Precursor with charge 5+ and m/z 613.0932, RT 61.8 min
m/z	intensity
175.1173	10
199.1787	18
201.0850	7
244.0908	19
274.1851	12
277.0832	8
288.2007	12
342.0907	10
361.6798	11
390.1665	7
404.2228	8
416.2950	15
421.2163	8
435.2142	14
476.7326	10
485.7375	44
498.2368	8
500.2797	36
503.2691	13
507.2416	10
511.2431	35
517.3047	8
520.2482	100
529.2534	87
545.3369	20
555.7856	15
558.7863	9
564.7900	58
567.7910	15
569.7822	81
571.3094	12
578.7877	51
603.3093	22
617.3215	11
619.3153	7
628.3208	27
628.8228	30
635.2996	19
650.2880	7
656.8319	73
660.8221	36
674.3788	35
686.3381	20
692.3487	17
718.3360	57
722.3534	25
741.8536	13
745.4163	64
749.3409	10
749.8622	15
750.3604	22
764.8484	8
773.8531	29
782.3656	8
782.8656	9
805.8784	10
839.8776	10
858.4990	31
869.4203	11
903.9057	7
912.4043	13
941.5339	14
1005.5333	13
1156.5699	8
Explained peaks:
416.2950: y3 +LRK
545.3369: y4 +E
674.3788: y5 +E
745.4163: y6 +A
858.4990: y7 +L
1005.5333: y8 +M(+15.99)
503.2691: y8(2+)
567.7910: y9(2+) +E
603.3093: y10(2+) +A
660.8221: y11(2+) +D
718.3360: y12(2+) +D
782.3656: y13(2+) +Q
839.8776: y14(2+) +D
903.9057: y16(2+) +GA
722.3534: b6
361.6798: b6(2+)
869.4203: b7 +F
435.2142: b7(2+)
485.7375: b8(2+) +T
529.2534: b9(2+) +S
1156.5699: b10 +V
578.7877: b10(2+)
628.3208: b11(2+) +V
656.8319: b12(2+) +G
692.3487: b13(2+) +A
749.8622: b14(2+) +D
941.5339: y8-CH4SO
558.7863: y9-H2O(2+)
571.3094: y10-CH4SO(2+)
628.8228: y11-CH4SO(2+)
686.3381: y12-CH4SO(2+)
750.3604: y13-CH4SO(2+)
773.8531: y13-NH3(2+)
476.7326: b8-H2O(2+)
520.2482: b9-H2O(2+)
569.7822: b10-H2O(2+)
619.3153: b11-H2O(2+)
201.0850: internal-AE
244.0908: internal-DQ
277.0832: internal-EM(+15.99)
390.1665: internal-EM(+15.99)L
782.8656: y13(2+) 13C
Best candidate: ALDREHFTSVVGADQDDAEM(+15.99)LAEELRK
Match probability: 0.99
Other candidates: none
Modifications: oxidation on M20
Molecular formula: C128H205N37O48S
Monoisotopic mass: 3060.4458 Da
Mass error: -5.3 ppm
Intensity explained: 77%
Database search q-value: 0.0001

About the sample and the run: Proteolysis: trypsin. For these measurements the instrument was Orbitrap Fusion Lumos and fragmentation was done by HCD.